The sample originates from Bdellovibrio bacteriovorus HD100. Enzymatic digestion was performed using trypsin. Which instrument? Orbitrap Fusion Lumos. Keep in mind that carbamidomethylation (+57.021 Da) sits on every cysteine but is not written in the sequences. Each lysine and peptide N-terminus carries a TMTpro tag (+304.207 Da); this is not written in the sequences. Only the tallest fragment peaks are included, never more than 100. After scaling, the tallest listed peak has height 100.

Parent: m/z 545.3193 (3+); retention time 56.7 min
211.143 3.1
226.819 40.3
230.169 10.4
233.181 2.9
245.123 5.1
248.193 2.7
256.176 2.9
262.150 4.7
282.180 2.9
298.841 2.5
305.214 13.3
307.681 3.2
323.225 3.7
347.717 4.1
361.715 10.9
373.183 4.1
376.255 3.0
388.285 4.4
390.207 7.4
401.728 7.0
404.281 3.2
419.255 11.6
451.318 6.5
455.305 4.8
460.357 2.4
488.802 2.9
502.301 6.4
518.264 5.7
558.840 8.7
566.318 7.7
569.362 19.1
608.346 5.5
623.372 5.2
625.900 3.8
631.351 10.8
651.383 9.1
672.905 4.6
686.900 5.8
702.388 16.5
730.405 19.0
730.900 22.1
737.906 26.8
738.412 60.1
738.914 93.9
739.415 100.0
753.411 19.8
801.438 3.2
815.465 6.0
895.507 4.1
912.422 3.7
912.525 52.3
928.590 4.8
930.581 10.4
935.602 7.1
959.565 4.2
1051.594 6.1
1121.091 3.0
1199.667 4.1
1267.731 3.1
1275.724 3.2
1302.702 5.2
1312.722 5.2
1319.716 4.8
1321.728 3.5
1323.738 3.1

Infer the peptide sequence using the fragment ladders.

The precursor m/z of 545.3193 at charge 3+ translates to a neutral mass of 1632.936 Da.

y ladder from the C-terminus, baseline water + proton = 19.018:
y2 262.150: +243.132 = a gap that could be R + S
y? 390.207: +128.057 = a gap that could be Q, or A + G
y? 518.264: +128.057 = Q
y? 631.351: +113.087 = L/I
y? 702.388: +71.037 = A
y? 815.465: +113.077 = L/I
y? 912.525: +97.060 = P
Last y ion to whole peptide (MH+): 721.42 = a gap, left open

In the b series, reading runs from the N-terminus and begins at a proton (1.007):
b1 419.255: +418.248 = N with the terminal +304.21
b2 566.318: +147.063 = F

Across the two ladders, b 566.318 to the complement of y 912.525: 156.11 = R

Together the steps give NFRPLALQ(128.057 Da)(243.132 Da), with each open stretch written as its mass. Read L as L or I.

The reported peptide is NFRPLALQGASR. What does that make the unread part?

128.057 = GA (calculated 128.059)
243.132 = SR (calculated 243.133)
Total: 1632.938 Da calculated, 1632.936 Da from the precursor.

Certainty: 0.99
Explained peaks: 245.123 (y2-NH3), 262.150 (y2), 282.180 (int PLA), 305.214 (tag ion), 361.715 (b3(2+)), 373.183 (y4-NH3), 390.207 (y4), 401.728 (b4-NH3(2+)), 419.255 (b1), 502.301 (b6(2+)), 518.264 (y5), 558.840 (b7(2+)), 566.318 (b2), 608.346 (y11(2+)), 631.351 (y6), 651.383 (b9(2+)), 686.900 (b10(2+)), 702.388 (y7), 730.405 (b11(2+)), 730.900 (b11(2+)+i), 815.465 (y8), 895.507 (y9-NH3), 912.525 (y9), 1051.594 (y10-NH3)